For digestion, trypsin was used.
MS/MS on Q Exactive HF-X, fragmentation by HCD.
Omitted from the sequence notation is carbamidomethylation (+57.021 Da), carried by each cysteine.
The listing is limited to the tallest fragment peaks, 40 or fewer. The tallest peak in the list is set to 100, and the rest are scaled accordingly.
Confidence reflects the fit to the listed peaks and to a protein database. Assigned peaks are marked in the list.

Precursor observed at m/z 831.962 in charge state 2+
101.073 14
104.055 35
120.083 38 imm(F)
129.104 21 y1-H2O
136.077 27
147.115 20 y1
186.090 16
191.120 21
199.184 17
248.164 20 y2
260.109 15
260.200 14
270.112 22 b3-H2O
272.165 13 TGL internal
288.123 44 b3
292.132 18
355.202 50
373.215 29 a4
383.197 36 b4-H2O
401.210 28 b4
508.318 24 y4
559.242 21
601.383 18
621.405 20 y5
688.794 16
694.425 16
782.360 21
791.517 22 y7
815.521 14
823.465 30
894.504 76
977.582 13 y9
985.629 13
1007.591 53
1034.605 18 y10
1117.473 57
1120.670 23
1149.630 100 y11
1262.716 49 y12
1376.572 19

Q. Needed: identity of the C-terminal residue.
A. Lysine, symbol K.

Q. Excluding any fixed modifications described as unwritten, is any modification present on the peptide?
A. Affirmative: deamidation on N6.

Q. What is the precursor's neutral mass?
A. 1661.909 Da = 2 × (m/z − 1.00728).

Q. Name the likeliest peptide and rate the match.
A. ETGLLN(+0.98)GADGILFITK
Conf.: very high, 99%
Other possibilities: n/a

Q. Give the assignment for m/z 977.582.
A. For m/z 977.582, the assignment is y9: the last 9 residues (ADGILFITK), charge 1+.

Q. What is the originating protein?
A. Diaminopimelate epimerase (dapF, A0A2R8A198, Carnobacterium divergens), residues 43 to 58.

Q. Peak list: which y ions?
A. y1, y2, y4, y5, y7, y9, y10, y11 and y12.

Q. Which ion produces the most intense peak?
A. The m/z 1149.630 peak is y11, meaning the last 11 residues (NGADGILFITK), charge 1+.